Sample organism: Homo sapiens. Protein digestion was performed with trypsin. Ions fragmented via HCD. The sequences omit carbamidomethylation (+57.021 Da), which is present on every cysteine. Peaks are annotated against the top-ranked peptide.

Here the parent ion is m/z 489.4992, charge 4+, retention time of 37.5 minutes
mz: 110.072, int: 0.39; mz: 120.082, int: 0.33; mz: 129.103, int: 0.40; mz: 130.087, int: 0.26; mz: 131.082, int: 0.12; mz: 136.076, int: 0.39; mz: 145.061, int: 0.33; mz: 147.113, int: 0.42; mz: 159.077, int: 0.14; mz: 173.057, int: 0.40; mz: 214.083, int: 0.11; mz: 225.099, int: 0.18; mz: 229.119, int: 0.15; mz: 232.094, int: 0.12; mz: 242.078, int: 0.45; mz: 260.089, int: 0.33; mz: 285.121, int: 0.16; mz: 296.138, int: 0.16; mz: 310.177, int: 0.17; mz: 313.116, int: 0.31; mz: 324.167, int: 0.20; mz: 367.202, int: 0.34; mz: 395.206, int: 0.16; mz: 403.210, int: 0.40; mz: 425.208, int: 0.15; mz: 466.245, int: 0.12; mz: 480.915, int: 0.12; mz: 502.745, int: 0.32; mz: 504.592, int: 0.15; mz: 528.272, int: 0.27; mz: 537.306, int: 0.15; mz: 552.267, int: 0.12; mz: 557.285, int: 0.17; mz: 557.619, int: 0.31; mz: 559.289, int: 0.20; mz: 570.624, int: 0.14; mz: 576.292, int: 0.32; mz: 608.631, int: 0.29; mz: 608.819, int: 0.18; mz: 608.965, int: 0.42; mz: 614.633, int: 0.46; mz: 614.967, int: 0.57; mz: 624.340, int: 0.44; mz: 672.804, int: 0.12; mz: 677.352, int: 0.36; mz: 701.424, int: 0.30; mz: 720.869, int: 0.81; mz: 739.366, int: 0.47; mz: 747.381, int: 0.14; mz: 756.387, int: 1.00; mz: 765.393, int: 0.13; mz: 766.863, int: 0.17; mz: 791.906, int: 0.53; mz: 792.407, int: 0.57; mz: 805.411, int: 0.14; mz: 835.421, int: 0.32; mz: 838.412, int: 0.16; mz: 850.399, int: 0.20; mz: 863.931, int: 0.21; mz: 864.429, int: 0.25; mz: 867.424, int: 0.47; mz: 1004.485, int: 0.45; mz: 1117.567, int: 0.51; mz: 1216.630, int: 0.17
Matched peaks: {"y14++": 756.387, "y13++": 720.869, "y15++ isotope": 792.407, "y18+++ isotope": 614.967, "y15++": 791.906, "y10+": 1117.567, "y8+": 867.424, "y7+": 739.366, "y18+++": 614.633, "y9+": 1004.485, "int N[Deamidated]GS-H2O": 242.078, "y6+": 624.340, "y1+": 147.113, "int N[Deamidated]G": 173.057, "y1-H2O+": 129.103, "imm(H)": 110.072, "imm(Y)": 136.076, "y12++": 677.352, "y3+": 367.202, "int N[Deamidated]GS": 260.089, "int GS": 145.061, "y16++": 835.421, "y17+++": 576.292, "y9++": 502.745, "y16+++ isotope": 557.619, "y15+++": 528.272, "y1-NH3+": 130.087, "y17++ isotope": 864.429, "y17++": 863.931, "y8-NH3+": 850.399, "int SHV": 324.167, "y10++": 559.289, "int SH": 225.099, "y2+": 310.177, "y16+++": 557.285, "int ASHV": 395.206, "b9+": 838.412, "int ASH": 296.138, "y5+": 537.306, "y14+++": 504.592, "y8-H2O++": 425.208, "b2+": 229.119, "int SA": 159.077, "y14-H2O++": 747.381, "y13+++": 480.915, "int SA-CO": 131.082}
Proposed peptides:
1. LN[Deamidated]GSAASHVLHQDSGLGYK (high, 99%)
Modified residues: deamidation on N2 | Calculated mass: 1953.9545 Da | Mass error: +6.8 ppm | Backbone bonds with an ion: 16 of 18 | Residues whose order the peaks leave open: H8-V9, G15-L16